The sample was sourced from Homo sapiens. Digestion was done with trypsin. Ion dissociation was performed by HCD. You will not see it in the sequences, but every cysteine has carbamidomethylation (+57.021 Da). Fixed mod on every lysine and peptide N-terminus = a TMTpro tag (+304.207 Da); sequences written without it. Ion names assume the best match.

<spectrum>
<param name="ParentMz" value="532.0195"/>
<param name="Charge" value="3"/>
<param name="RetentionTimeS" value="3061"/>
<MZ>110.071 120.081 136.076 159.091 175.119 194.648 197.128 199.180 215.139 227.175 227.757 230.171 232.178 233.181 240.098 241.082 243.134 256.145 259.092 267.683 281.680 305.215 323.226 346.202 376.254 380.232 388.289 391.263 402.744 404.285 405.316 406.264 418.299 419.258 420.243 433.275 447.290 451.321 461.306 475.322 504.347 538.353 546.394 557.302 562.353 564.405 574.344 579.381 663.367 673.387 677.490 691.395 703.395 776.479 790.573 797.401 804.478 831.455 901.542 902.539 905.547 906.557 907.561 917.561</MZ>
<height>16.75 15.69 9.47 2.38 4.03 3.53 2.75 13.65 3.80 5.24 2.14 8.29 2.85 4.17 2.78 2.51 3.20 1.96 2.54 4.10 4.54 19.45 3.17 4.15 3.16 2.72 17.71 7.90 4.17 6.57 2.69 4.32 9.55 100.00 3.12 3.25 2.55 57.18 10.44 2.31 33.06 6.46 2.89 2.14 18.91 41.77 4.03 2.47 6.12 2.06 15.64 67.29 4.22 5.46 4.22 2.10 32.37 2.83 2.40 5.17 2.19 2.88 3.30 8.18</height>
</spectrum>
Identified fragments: y1 451.321, y2 564.405, b5 804.478, intact tag 305.215, y3 677.490, b6 917.561, a5 776.479, y4 790.573, y2-H2O 546.394, b2 475.322
Proposed peptide: GIETVLLIK
Reliability: good
Chemical formula: C62[13C]14H134N12[15N]4O19
Calculated monoisotopic mass: 1593.0362 Da
Precursor mass error: +0.3 ppm
Cleavages seen: 5 of 8
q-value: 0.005